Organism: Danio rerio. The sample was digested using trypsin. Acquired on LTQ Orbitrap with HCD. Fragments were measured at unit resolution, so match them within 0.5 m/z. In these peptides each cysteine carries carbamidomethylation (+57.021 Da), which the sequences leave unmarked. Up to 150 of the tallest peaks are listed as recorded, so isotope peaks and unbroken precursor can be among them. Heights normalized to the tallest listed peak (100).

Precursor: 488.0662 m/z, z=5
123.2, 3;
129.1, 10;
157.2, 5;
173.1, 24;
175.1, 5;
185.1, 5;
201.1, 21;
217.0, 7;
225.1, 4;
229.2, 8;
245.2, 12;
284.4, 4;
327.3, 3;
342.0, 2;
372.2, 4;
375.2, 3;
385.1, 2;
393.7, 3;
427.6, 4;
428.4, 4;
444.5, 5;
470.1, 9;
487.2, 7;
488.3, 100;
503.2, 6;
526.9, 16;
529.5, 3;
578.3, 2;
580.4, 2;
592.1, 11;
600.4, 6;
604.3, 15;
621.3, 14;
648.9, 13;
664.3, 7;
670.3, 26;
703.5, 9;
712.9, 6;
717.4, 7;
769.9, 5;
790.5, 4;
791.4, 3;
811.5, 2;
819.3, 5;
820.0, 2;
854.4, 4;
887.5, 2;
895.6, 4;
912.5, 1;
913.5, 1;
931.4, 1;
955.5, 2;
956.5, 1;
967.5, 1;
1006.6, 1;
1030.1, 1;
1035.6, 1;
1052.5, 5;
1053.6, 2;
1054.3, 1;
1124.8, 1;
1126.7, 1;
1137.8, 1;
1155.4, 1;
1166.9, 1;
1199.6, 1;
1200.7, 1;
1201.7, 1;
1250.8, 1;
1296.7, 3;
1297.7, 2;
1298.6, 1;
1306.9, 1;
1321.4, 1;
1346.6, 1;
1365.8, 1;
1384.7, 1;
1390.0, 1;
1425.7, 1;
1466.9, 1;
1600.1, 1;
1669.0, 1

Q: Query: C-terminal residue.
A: The residue is arginine (R).

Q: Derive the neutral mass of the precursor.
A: A neutral mass of 2435.295 Da follows from (m/z − 1.00728) × 5.

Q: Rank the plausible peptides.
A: VETVFSHVLKPFPTHITQAER (confident)

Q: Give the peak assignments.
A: y(1)-H2O = 157.2; y(1) = 175.1; a(2) = 201.1; b(2) = 229.2; y(3) = 375.2; y(4) = 503.2; y(9)++ = 526.9; y(15)+++ = 592.1; y(10)++ = 600.4; y(5) = 604.3; y(16)+++ = 621.3; y(11)++ = 648.9; y(17)+++ = 670.3; y(18)+++ = 703.5; y(12)++ = 712.9; y(6) = 717.4; y(14)++ = 819.3; y(7) = 854.4; y(15)++ = 887.5; y(16)++ = 931.4; y(8) = 955.5; y(8) isotope = 956.5; b(17)++ = 967.5; y(9)-NH3 = 1035.6; y(9) = 1052.5; y(9) isotope = 1053.6; y(18)++ = 1054.3; y(10) = 1199.6; y(10) isotope = 1200.7; y(11) = 1296.7; y(11) isotope = 1297.7; b(12) = 1384.7